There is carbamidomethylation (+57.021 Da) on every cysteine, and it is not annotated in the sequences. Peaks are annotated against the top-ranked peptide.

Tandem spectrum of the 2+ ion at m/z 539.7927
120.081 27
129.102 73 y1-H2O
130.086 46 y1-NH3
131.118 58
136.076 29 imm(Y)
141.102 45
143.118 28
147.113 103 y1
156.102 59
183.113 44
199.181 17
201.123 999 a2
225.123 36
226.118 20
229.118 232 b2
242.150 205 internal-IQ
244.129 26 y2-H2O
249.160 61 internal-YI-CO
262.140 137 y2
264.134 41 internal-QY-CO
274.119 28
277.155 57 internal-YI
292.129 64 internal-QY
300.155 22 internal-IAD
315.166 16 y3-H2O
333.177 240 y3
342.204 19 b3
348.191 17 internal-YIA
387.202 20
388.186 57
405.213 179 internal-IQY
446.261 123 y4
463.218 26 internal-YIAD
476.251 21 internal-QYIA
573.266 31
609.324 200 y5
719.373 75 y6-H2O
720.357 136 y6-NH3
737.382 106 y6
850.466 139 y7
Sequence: DIIQYIADK
Confidence in the match: 99%
Modifications: none; Chemical formula: C49H79N11O16; Theoretical neutral mass: 1077.5706 Da; Explained intensity: 88%

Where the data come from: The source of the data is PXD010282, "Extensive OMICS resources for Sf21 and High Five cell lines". Organisms in this study: Spodoptera frugiperda and Trichoplusia ni. Sample conditions: strain: Sf21; material: cells; extract: tryptic peptides, high pH reversed-phase prefractionated; method: MaxQuant Andromeda peak list, HCD FTMS. The sample was digested using trypsin. Multiply charged fragments may be listed at their singly charged m/z, since the data were charge-deconvoluted.